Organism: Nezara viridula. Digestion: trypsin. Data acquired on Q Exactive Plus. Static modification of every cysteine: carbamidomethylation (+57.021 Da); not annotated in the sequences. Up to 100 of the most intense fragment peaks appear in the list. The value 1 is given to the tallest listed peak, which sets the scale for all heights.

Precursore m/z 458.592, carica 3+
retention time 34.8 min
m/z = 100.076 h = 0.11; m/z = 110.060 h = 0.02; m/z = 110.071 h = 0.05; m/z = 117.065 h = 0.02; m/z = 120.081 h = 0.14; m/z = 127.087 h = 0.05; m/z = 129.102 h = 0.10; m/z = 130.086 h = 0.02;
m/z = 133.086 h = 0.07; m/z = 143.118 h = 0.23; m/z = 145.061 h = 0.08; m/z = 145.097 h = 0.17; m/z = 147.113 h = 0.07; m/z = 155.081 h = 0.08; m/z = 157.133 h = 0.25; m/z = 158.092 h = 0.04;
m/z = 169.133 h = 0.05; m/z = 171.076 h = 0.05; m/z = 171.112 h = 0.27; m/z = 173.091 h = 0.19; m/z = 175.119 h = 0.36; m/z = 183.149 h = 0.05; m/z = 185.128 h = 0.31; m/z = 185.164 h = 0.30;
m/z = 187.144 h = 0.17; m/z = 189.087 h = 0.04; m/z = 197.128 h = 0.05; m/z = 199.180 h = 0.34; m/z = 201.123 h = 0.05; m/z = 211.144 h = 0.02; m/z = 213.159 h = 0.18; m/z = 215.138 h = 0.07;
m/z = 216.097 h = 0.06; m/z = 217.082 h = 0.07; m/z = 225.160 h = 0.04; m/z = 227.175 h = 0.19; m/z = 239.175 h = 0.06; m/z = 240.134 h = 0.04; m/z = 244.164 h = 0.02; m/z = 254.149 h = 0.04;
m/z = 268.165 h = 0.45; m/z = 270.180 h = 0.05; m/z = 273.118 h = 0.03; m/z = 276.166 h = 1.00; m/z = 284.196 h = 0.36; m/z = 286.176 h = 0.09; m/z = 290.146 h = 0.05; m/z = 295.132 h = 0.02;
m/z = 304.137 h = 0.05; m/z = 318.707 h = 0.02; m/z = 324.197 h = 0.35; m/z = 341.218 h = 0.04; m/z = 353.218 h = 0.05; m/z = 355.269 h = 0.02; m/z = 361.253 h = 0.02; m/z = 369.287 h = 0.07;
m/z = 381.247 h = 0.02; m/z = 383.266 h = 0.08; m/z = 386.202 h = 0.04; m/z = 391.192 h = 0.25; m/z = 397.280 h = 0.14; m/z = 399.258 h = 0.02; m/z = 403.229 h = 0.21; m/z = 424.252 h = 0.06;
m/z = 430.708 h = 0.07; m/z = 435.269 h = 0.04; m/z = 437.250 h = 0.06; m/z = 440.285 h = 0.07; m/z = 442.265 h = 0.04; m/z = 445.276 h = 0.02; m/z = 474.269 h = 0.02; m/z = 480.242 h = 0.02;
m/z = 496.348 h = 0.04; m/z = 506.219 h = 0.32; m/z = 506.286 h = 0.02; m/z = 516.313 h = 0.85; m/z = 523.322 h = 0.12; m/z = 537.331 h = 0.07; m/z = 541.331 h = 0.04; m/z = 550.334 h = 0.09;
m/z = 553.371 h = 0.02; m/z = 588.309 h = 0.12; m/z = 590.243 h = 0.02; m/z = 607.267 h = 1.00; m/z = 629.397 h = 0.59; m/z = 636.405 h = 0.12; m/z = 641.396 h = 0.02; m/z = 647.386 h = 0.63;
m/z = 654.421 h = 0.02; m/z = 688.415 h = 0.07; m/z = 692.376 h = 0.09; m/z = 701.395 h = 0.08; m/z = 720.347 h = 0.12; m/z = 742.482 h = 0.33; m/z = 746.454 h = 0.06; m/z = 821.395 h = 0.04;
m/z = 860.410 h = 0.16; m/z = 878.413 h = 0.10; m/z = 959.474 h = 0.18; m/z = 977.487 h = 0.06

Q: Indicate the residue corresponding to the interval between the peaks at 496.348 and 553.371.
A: Gap: 57.023 | Match: glycine (G) | Residue mass: 57.021

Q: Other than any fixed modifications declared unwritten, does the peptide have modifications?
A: Nope.

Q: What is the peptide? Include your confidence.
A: IAVIVGTITDDTR
Confidence: 0.99

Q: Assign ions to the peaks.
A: 175.119: y1; 276.166: y2; 391.192: y3; 506.219: y4; 607.267: y5; 304.137: y5^2; 720.347: y6; 821.395: y7; 878.413: y8; 977.487: y9; 185.128: b2; 284.196: b3; 397.280: b4; 496.348: b5; 553.371: b6; 654.421: b7; 158.092: y1-NH3; 590.243: y5-NH3; 295.132: y5-H2O^2; 860.410: y8-H2O; 430.708: y8-H2O^2; 959.474: y9-H2O; 480.242: y9-H2O^2; 636.405: b7-H2O; 157.133: a2; 369.287: a4; 270.180: int. IVG; 383.266: int. AVIV

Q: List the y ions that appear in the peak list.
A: y1, y2, y3, y4, y5, y6, y7, y8 and y9.